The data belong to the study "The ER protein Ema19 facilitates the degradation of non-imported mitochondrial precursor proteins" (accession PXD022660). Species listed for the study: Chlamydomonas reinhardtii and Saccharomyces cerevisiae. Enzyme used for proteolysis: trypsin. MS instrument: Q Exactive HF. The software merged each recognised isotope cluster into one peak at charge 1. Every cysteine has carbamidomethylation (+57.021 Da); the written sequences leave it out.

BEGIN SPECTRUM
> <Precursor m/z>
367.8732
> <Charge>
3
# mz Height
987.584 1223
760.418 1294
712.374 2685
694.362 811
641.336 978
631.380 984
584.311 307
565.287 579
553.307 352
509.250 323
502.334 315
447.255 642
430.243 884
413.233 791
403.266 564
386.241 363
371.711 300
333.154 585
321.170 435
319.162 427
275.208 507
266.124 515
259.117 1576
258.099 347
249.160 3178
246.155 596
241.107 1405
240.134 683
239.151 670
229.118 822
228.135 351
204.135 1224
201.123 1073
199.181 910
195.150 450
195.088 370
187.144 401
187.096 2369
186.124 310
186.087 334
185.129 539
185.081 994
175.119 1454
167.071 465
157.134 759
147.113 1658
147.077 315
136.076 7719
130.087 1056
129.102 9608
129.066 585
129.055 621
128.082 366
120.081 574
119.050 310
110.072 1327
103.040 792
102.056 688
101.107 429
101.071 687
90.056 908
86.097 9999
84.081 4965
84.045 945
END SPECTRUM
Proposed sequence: YIIAGHKDGK
Posterior probability: 99%
Other candidates: n/a
Elemental formula: C50H80N14O14 | Mass error: -0.1 ppm | Share of listed intensity explained: 64% | Backbone bonds with an ion: 8 of 9 | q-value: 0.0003 | Protein: Eukaryotic translation initiation factor 3 subunit I (TIF34, P40217) | Location: 167-176 | Organism: Saccharomyces cerevisiae | Precursor neutral mass: 1100.598 Da | Residues whose order the peaks leave open: Y1-I2
Peaks accounted for: imm K-NH3 = 84.081; imm L/I = 86.097; internal-AG-CO = 101.071; imm K = 101.107; imm H = 110.072; internal-AG = 129.066; y1-H2O = 129.102; y1-NH3 = 130.087; imm Y = 136.076; y1 = 147.113; internal-IA-CO = 157.134; internal-IA = 185.129; y2-H2O = 186.124; internal-GH = 195.088; y2 = 204.135; a2 = 249.160; internal-AGH = 266.124; y3 = 319.162; y6^2+ = 321.170; y8^2+ = 413.233; y4 = 447.255; y5 = 584.311; y6 = 641.336; y7-H2O = 694.362; y7 = 712.374